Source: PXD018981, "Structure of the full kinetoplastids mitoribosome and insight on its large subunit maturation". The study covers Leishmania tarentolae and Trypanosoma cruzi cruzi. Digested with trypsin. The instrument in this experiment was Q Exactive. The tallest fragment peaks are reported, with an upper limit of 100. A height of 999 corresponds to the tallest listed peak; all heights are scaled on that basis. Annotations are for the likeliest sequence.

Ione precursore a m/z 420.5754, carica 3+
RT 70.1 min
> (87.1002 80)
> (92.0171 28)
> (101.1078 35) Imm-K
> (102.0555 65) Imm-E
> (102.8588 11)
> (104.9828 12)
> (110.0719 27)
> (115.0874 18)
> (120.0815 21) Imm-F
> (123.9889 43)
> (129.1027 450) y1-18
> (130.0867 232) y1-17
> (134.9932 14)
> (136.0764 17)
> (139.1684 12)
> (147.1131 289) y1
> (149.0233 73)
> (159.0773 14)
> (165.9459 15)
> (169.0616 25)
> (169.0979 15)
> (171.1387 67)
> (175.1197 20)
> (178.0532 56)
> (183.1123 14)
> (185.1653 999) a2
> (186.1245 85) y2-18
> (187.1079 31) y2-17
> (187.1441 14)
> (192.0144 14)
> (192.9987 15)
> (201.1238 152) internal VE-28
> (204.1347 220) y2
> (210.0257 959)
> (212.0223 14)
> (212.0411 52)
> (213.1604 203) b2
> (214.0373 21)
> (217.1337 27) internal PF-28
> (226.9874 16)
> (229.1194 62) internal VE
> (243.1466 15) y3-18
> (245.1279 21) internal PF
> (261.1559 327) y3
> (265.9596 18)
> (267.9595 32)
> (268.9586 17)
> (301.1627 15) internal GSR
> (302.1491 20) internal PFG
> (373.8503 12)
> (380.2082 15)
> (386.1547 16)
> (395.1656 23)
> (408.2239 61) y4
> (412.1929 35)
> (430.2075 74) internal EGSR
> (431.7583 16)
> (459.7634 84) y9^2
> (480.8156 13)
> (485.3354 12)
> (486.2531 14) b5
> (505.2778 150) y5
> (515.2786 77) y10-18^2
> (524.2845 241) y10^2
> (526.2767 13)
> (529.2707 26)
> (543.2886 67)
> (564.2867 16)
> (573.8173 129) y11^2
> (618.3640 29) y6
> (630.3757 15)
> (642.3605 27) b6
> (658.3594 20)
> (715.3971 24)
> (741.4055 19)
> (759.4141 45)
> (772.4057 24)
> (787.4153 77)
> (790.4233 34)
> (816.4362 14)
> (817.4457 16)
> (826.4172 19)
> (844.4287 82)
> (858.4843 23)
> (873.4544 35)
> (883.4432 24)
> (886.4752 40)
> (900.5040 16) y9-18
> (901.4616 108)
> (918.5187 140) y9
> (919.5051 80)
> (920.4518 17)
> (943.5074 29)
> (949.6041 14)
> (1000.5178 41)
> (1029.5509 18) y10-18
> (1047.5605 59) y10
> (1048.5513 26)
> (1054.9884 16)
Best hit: IVEGSRLPFGGK [99%]
Mass error: +0.8 ppm
Intensity explained: 61%
Cleavages seen: 10 of 11
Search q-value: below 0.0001
Organism: Leishmania tarentolae
Measured neutral mass: 1258.704 Da
Residues whose order the peaks leave open: G4-S5